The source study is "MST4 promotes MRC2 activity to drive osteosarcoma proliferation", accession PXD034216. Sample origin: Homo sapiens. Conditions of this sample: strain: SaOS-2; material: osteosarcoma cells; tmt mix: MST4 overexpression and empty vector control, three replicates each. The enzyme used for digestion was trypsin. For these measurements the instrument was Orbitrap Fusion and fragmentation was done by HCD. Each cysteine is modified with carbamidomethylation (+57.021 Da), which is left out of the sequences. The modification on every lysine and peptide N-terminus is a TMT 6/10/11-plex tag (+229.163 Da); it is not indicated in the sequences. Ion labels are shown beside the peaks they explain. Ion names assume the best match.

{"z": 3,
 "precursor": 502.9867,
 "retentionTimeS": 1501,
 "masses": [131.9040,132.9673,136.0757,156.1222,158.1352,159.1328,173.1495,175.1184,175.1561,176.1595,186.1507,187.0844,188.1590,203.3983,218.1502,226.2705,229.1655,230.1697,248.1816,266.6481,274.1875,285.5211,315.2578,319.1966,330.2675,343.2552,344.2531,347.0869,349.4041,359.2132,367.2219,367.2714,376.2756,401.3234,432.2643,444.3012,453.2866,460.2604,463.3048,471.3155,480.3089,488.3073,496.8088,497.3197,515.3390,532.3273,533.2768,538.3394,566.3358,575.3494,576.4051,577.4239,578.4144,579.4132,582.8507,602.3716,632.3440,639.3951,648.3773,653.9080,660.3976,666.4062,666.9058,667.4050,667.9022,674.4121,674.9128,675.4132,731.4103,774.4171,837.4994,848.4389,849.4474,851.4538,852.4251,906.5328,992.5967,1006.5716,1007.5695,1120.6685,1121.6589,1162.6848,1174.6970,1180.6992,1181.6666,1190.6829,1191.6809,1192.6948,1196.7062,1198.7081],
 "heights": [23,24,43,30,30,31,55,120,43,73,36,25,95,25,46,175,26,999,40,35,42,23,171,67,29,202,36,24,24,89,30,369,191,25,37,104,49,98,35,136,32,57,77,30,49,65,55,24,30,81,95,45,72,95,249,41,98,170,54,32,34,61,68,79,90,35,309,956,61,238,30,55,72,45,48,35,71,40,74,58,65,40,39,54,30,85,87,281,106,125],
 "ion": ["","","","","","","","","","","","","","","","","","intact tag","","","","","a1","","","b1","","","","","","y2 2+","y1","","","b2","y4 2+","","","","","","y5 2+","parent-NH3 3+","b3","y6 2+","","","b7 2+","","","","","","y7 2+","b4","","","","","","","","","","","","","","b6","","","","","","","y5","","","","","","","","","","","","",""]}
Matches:
#1 LTASGDKK 0.99
Monoisotopic mass: 1505.9386 Da
Mass error: -0.2 ppm
Intensity explained: 34%
Backbone bonds with an ion: 6 of 7
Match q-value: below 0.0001
Source protein: rRNA N(6)-adenosine-methyltransferase ZCCHC4 (ZCCHC4, Q9H5U6)
Position in protein: 209-216
Organism: Homo sapiens